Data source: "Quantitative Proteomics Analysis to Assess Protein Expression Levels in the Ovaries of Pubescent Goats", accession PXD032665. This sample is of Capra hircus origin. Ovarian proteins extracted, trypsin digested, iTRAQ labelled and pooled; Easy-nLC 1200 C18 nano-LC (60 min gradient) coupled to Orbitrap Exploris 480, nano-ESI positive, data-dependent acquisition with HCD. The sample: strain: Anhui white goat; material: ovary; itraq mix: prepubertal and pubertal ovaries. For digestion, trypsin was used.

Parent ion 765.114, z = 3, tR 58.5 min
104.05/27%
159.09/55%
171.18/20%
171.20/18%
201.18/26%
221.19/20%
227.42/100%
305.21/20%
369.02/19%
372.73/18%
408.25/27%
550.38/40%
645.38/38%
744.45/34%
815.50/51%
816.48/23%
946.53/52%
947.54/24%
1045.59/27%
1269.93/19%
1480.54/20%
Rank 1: (itraq8)-SGPVVAMVWEGLNVVK(itraq8) - probable
Modified residues: an iTRAQ 8-plex tag on the N-terminus and an iTRAQ 8-plex tag on K16 | Formula: C91[13C]14H173N25[15N]2O27S | Monoisotopic mass: 2292.3125 Da
Peak identities:
104.05/27% = immonium M
159.09/55% = immonium W
171.18/20% = ?
171.20/18% = ?
201.18/26% = ?
221.19/20% = ?
227.42/100% = ?
305.21/20% = cleaved tag
369.02/19% = ?
372.73/18% = ?
408.25/27% = ?
550.38/40% = y2
645.38/38% = b4
744.45/34% = b5
815.50/51% = ?
816.48/23% = ?
946.53/52% = b7
947.54/24% = ?
1045.59/27% = b8
1269.93/19% = ?
1480.54/20% = ?